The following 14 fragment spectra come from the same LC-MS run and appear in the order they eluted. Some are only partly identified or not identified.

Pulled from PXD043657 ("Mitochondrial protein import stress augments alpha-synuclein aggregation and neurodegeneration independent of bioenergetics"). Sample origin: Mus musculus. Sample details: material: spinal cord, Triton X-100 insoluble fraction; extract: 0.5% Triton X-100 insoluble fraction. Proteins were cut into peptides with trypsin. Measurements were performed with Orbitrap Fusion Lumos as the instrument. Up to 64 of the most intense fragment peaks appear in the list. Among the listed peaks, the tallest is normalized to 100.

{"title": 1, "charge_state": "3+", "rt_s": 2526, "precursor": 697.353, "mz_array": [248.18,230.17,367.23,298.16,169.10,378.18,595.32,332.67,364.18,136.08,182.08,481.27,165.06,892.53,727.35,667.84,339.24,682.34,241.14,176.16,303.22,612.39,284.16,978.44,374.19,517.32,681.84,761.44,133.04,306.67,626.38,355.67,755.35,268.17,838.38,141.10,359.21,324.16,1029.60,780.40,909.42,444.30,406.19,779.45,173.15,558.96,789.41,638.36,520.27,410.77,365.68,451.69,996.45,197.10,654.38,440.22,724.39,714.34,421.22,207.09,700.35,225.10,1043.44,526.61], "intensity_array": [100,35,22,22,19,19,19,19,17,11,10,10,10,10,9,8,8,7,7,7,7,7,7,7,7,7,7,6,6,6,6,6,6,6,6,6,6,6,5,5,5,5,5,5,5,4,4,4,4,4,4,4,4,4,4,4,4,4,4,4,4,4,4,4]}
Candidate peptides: unidentified
Observed mass: 2089.037 Da

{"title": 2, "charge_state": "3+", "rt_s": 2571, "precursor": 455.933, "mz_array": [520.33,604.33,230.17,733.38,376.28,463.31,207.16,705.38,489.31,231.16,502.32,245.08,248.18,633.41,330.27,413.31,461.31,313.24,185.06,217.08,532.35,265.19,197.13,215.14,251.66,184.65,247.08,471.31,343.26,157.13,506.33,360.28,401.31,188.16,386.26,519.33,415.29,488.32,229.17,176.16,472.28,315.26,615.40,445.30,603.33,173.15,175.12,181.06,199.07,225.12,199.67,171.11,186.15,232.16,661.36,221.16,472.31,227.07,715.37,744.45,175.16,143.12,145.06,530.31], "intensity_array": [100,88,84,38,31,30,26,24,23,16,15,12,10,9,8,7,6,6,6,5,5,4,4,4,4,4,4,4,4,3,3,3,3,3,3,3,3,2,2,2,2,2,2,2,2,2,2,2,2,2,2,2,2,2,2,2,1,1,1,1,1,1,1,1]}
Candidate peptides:
1) K(+229.16)MDELGSK(+229.16) (fairly confident)
Matched intensity: 77%; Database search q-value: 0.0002; Observed mass: 1364.777 Da
Peak labels:
520.33  y3
604.33  b3
230.17  intact tag
733.38  b4
376.28  y1
463.31  y2
705.38  a4
489.31  b2
502.32  y3-H2O
245.08  internal-DE
633.41  y4
330.27  a1
461.31  a2
217.08  internal-DE-CO
251.66  y3-H2O²⁺
247.08  internal-MD
472.28  b2-NH3
615.40  y4-H2O
445.30  y2-H2O
171.11  internal-LG
232.16  y2²⁺
227.07  internal-DE-H2O
715.37  b4-H2O
744.45  y5-H2O
143.12  internal-LG-CO
145.06  internal-GS

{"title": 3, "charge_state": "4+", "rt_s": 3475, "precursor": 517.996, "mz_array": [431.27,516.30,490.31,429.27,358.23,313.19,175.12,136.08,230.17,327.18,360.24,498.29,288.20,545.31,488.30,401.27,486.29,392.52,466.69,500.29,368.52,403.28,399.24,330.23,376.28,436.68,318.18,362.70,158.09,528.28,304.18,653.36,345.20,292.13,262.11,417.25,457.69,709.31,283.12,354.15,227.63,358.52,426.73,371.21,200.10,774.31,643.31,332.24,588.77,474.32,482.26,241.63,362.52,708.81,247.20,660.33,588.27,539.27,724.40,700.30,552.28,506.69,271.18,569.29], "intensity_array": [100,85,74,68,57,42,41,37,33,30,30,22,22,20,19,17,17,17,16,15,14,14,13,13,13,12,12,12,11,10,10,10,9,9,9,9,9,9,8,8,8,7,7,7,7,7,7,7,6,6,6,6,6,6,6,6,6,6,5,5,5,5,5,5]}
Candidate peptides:
1) (+229.16)-QASHAQLGDAYDQEIR with a calcium ion in place of two protons (+37.947 Da); the site is not settled (fairly confident)
Observed mass: 2067.955 Da
Peak labels:
516.30  b3
429.27  b2
358.23  b1
313.19  internal-AQL
175.12  y1
136.08  Y immonium
230.17  intact tag
327.18  b4²⁺
498.29  b3-H2O
288.20  y2
545.31  y4
488.30  a3
401.27  a2
466.69  y7²⁺
399.24  y3-H2O
330.23  a1
318.18  b4-H2O²⁺
362.70  b5²⁺
158.09  y1-NH3
528.28  y4-NH3
653.36  b4
417.25  y3
457.69  y7-H2O²⁺
709.31  y12²⁺+i
426.73  b6²⁺
200.10  internal-AQ
708.81  y12²⁺
724.40  b5
271.18  y2-NH3
569.29  b9²⁺

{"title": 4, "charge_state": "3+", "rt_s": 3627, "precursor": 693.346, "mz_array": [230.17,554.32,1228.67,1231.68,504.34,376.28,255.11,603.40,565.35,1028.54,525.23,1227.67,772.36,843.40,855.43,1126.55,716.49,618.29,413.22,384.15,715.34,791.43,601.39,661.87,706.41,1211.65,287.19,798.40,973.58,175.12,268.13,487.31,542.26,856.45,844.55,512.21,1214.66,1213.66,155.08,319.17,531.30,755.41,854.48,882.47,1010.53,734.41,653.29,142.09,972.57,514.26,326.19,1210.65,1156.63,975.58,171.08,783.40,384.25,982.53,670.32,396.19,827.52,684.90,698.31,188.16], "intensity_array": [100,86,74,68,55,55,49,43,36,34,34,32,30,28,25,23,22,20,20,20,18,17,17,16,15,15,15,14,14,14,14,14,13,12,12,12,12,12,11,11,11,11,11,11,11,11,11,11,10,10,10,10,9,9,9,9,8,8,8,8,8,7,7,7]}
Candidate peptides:
1) (+229.16)-GPP(+15.99)GPM(+15.99)GPP(+15.99)GLAGPP(+15.99)GESGR (leaning)
Observed mass: 2077.016 Da
Peak labels:
230.17  intact tag
554.32  b4
772.36  y8
843.40  y9
855.43  b7
1126.55  y12
618.29  y6
715.34  y7
791.43  b7-CH4SO
287.19  b1
798.40  b6
175.12  y1
268.13  internal-PP(+15.99)G
319.17  y3
734.41  b6-CH4SO
384.25  b2
698.31  y7-NH3

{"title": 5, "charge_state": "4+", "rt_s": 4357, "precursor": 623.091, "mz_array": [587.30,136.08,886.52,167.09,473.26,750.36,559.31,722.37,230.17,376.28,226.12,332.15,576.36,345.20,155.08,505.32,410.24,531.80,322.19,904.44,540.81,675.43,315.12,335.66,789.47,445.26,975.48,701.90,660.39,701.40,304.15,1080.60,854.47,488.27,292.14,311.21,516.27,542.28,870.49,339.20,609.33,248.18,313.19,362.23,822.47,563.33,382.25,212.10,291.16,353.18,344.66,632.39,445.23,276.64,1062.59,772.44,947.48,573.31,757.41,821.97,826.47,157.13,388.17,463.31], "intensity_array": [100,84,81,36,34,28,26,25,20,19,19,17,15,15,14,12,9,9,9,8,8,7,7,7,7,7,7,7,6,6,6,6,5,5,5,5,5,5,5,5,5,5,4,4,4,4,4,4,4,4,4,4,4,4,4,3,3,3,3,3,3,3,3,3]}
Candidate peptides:
1) (+229.16)-DQNYPGAIAIHH(+57.02)PNVAEK(+229.16) (leaning)
Observed mass: 2488.335 Da
Peak labels:
587.30  b3
136.08  Y immonium
886.52  y6
473.26  b2
750.36  b4
559.31  a3
722.37  a4
230.17  intact tag
376.28  y1
226.12  internal-PGA
332.15  internal-HH(+57.02)
576.36  y3
345.20  b1
155.08  internal-PG
505.32  y2
410.24  internal-PGAIA
531.80  y7-H2O²⁺
322.19  internal-AIH
904.44  b6
540.81  y7²⁺
675.43  y4
789.47  y5
445.26  a2
975.48  b7
701.90  y10²⁺+i
701.40  y10²⁺
304.15  internal-HH(+57.02)-CO
1080.60  y7
292.14  internal-H(+57.02)P
516.27  internal-AIHH(+57.02)
870.49  y14²⁺
339.20  internal-PGAI
609.33  y8²⁺
313.19  internal-GAIA
822.47  y13²⁺+i
212.10  internal-PN
445.23  internal-IHH(+57.02)
1062.59  y7-H2O
772.44  y5-NH3
947.48  a7
821.97  y13²⁺

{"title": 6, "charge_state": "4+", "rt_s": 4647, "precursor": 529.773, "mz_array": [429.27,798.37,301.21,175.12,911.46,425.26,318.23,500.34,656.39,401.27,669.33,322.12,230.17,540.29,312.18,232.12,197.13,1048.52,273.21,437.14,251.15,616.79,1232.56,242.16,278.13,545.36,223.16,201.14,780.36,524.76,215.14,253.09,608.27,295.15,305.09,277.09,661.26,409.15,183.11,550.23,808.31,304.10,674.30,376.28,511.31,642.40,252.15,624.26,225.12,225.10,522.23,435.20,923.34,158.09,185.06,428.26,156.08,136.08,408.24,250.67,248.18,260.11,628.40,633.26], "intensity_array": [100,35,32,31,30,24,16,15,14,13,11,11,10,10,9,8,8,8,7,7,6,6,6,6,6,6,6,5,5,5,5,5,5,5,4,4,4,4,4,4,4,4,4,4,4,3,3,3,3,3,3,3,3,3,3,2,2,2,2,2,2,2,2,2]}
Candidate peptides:
1) (+229.16)-AQVQLDSD(-18.01)HLEEDIHR (tentative)
2) (+229.16)-AQVQLDS(-18.01)DHLEEDIHR (tentative)
Observed mass: 2115.063 Da
Peak labels for the first candidate:
429.27  b2
798.37  y6
301.21  b1
175.12  y1
911.46  y7
425.26  y3
500.34  a3
656.39  b4
401.27  a2
669.33  y5
322.12  internal-SD(-18.01)H
230.17  intact tag
540.29  y4
312.18  y2
1048.52  y8
273.21  a1
437.14  internal-DSD(-18.01)H
251.15  internal-HL
616.79  y10²⁺
1232.56  y10
223.16  internal-HL-CO
780.36  y6-H2O
524.76  y8²⁺
608.27  y10-NH3²⁺
295.15  y2-NH3
304.10  internal-SD(-18.01)H-H2O
674.30  y11²⁺
511.31  b3-NH3
435.20  internal-SD(-18.01)HL
158.09  y1-NH3
185.06  internal-SD(-18.01)
408.24  y3-NH3
628.40  a4

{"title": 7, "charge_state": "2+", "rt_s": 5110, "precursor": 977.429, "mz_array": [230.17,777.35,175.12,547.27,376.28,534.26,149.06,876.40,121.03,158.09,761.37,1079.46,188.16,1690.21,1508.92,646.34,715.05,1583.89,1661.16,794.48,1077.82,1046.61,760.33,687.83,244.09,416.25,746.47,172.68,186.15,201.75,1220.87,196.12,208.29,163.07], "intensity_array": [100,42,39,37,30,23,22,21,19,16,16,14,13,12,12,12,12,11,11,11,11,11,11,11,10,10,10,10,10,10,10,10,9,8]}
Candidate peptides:
1) (+229.16)-W(+15.99)DVDDWDNENSSAR (tentative)
Observed mass: 1952.843 Da
Peak labels:
230.17  intact tag
777.35  y7
175.12  y1
547.27  b2
534.26  y5
876.40  b5
158.09  y1-NH3
761.37  b4
646.34  b3
760.33  y7-NH3

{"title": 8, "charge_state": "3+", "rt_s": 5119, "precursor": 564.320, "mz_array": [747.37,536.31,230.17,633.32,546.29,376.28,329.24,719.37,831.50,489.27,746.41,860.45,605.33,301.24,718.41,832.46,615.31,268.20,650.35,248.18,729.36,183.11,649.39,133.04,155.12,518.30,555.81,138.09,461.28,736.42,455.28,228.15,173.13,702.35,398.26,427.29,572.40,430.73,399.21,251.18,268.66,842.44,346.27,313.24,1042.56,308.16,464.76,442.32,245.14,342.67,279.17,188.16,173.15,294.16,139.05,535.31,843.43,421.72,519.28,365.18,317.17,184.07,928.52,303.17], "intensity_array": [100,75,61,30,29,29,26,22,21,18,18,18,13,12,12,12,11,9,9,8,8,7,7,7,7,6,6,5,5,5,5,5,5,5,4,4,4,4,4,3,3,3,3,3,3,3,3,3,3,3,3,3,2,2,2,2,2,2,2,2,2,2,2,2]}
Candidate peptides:
1) (+229.16)-VC(+57.02)GSNLLS(-18.01)IC(+57.02)K(+229.16) (fairly confident)
Matched intensity: 78%; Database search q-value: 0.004; Observed mass: 1689.938 Da
Peak labels:
747.37  b5
536.31  y2
230.17  intact tag
633.32  b4
546.29  b3
376.28  y1
329.24  b1
719.37  a5
831.50  y5
489.27  b2
860.45  b6
605.33  a4
301.24  a1
718.41  y4
832.46  a6
615.31  b4-H2O
729.36  b5-H2O
183.11  internal-LS(-18.01)
649.39  y3
133.04  C(cam) immonium
155.12  internal-LS(-18.01)-CO
518.30  a3
461.28  a2
268.66  y2²⁺
842.44  b6-H2O
1042.56  b8
843.43  b6-NH3
519.28  y2-NH3

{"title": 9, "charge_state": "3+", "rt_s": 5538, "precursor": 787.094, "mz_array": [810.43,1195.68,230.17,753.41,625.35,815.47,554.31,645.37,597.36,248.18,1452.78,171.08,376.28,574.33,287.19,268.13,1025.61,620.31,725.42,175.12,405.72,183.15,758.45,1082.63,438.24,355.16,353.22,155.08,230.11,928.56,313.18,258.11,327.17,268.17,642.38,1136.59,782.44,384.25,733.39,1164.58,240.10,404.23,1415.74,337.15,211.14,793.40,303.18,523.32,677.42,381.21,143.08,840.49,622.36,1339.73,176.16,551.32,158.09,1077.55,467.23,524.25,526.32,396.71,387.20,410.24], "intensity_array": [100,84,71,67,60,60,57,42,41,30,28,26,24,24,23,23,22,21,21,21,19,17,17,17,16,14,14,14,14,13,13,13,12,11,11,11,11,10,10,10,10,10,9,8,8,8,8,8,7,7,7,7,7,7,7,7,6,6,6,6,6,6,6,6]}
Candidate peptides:
1) (+229.16)-GPP(+15.99)GAQGPP(+15.99)GSP(+15.99)GPLGIAGLTGAR (leaning)
Observed mass: 2358.260 Da
Peak labels:
810.43  b7
1195.68  y13
230.17  intact tag
753.41  b6
625.35  b5
815.47  y9
554.31  b4
645.37  y7
597.36  a5
1452.78  y16
171.08  internal-P(+15.99)G
574.33  y6
287.19  b1
268.13  internal-PP(+15.99)G
1025.61  y11
725.42  a6
175.12  y1
183.15  internal-PL-CO
758.45  y8
1082.63  y12
438.24  internal-P(+15.99)GPLG
355.16  internal-PP(+15.99)GS
155.08  internal-GP
230.11  internal-TGA
928.56  y10
258.11  internal-P(+15.99)GS
268.17  internal-GPL
1136.59  a11
782.44  a7
384.25  b2
1164.58  b11
240.10  internal-P(+15.99)GS-H2O
404.23  y4
211.14  internal-PL
793.40  b7-NH3
303.18  y3
381.21  internal-P(+15.99)GPL
143.08  internal-P(+15.99)G-CO
1339.73  y15
551.32  internal-P(+15.99)GPLGI
158.09  y1-NH3
1077.55  b10
467.23  internal-PP(+15.99)GAQ
524.25  internal-PP(+15.99)GAQG
526.32  a4
387.20  y4-NH3

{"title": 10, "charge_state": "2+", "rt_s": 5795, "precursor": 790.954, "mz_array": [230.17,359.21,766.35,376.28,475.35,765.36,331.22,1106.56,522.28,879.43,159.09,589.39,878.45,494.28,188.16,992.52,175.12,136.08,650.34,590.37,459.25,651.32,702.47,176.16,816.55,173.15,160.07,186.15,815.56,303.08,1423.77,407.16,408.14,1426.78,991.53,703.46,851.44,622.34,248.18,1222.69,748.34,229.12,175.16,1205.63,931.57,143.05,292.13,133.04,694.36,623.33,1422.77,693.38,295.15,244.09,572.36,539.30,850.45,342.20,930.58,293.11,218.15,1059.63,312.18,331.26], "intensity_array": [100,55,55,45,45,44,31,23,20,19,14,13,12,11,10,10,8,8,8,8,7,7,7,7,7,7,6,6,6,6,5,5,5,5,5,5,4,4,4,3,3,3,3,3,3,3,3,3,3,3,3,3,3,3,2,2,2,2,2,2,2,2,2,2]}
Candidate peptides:
1) (+229.16)-EYQ(+0.98)DLLNVK(+229.16) (fairly confident)
2) (+229.16)-EYQDLLN(+0.98)VK(+229.16) (doubtful)
Matched intensity: 69%; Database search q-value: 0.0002; Observed mass: 1579.893 Da
Peak labels for the first candidate:
230.17  intact tag
359.21  b1
766.35  b4
376.28  y1
475.35  y2
331.22  a1
1106.56  b7
522.28  b2
879.43  b5
589.39  y3
494.28  a2
992.52  b6
136.08  Y immonium
651.32  b3
702.47  y4
815.56  y5
408.14  internal-YQ(+0.98)D
851.44  a5
1222.69  y8
748.34  b4-H2O
229.12  internal-DL
1205.63  b8
623.33  a3
572.36  y3-NH3
342.20  internal-DLL
930.58  y6
293.11  internal-YQ(+0.98)
1059.63  y7

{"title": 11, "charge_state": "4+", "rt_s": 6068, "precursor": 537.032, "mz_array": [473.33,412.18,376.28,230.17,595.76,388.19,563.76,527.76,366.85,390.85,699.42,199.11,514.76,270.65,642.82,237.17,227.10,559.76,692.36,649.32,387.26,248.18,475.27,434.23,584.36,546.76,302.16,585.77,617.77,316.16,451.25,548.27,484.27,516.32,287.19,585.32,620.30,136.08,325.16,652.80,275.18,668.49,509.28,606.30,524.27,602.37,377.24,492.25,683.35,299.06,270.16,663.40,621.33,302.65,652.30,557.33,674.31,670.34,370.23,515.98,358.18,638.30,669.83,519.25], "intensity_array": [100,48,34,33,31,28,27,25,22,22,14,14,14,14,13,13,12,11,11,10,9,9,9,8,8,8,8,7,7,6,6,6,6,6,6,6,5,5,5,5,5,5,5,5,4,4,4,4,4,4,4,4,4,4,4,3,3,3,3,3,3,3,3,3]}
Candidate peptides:
1) (+229.16)-GM(+15.99)NTLVGYDLVPEPK(+229.16) plus a calcium ion in place of two protons (+37.947 Da), site not determined (fairly confident)
Observed mass: 2144.099 Da
Peak labels:
473.33  y2
376.28  y1
230.17  intact tag
699.42  y4
642.82  y9²⁺
237.17  y2²⁺
692.36  y10²⁺
649.32  b4
434.23  b2
584.36  y3-H2O
548.27  b3
484.27  b3-CH4SO
287.19  b1
585.32  b4-CH4SO
136.08  Y immonium
524.27  y7-NH3²⁺
602.37  y3
683.35  y10-H2O²⁺
621.33  a4
370.23  b2-CH4SO

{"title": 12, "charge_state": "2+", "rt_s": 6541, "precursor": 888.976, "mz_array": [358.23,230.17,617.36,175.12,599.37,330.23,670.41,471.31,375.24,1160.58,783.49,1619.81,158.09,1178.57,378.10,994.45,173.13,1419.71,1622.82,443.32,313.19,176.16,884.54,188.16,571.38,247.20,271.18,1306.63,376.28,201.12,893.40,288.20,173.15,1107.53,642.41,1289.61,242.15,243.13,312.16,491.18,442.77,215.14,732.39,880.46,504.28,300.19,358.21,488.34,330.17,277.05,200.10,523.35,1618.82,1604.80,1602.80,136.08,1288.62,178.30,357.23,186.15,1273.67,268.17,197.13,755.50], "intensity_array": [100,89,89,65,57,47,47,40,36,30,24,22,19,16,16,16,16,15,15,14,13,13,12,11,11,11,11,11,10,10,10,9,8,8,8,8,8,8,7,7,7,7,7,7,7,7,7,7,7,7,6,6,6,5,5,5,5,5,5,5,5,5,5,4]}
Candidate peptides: no peptide assigned
Observed mass: 1775.937 Da

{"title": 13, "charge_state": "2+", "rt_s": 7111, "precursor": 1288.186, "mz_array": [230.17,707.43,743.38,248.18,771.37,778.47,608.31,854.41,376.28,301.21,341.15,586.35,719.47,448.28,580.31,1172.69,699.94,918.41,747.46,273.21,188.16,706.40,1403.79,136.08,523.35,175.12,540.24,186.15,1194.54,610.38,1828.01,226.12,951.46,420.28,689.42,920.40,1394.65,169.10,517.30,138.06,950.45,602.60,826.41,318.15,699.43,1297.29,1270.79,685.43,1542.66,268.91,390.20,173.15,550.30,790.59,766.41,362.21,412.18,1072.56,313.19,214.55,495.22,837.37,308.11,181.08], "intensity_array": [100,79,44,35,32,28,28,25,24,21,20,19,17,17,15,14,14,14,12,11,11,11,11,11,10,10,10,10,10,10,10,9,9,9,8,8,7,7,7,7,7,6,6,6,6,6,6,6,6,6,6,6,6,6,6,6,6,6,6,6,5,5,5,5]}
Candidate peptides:
1) (+229.16)-AFC(+57.02)YM(+15.99)PAGDAQLLLAPSFK(+229.16) picked at isotope +1 (confident)
Matched intensity: 62%; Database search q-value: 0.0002; Observed mass: 2574.357 Da (M+1 peak)
Peak labels:
230.17  intact tag
707.43  y4
743.38  a4
771.37  b4
778.47  y5
608.31  b3
854.41  b5-CH4SO
376.28  y1
301.21  b1
341.15  internal-PAGD
448.28  b2
580.31  a3
918.41  b5
273.21  a1
136.08  Y immonium
523.35  y2
540.24  internal-PAGDAQ
1194.54  b9-CH4SO
610.38  y3
226.12  internal-PAG
951.46  b6-CH4SO
420.28  a2
689.42  y4-H2O
412.18  internal-PAGDA
313.19  internal-AQL

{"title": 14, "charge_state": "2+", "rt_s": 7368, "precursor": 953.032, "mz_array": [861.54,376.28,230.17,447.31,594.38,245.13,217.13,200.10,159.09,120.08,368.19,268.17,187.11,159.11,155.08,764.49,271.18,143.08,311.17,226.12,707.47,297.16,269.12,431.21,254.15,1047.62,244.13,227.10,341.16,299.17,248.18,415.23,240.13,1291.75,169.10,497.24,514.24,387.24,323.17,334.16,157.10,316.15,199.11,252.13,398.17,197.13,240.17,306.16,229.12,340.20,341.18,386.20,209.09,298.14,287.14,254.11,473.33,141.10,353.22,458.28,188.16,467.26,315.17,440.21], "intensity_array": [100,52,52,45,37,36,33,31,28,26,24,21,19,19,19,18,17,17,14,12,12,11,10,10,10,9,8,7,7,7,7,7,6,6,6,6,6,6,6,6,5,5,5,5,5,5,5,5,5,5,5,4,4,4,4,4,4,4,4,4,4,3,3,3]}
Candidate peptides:
1) AAGVSVEPFWPGLFAK(+229.16) (confident)
Matched intensity: 84%; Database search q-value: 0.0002; Observed mass: 1904.049 Da
Peak labels:
861.54  y6
376.28  y1
230.17  intact tag
447.31  y2
594.38  y3
245.13  internal-PF
217.13  internal-PF-CO
200.10  b3
159.09  W immonium
120.08  F immonium
368.19  b5-H2O
268.17  internal-PGL
187.11  internal-VS
159.11  internal-VS-CO
155.08  internal-PG
764.49  y5
271.18  a4
143.08  b2
226.12  internal-GVS-H2O
707.47  y4
431.21  internal-PFW
1047.62  y7
244.13  internal-GVS
227.10  internal-EP
341.16  internal-WPG
299.17  b4
415.23  internal-PGLF
1291.75  y9
169.10  internal-VS-H2O
334.16  internal-FW
157.10  internal-GV
316.15  internal-SVE
199.11  internal-EP-CO
306.16  internal-FW-CO
229.12  internal-VE
386.20  b5
209.09  internal-EP-H2O
298.14  internal-SVE-H2O
467.26  b6-H2O
315.17  internal-AGVS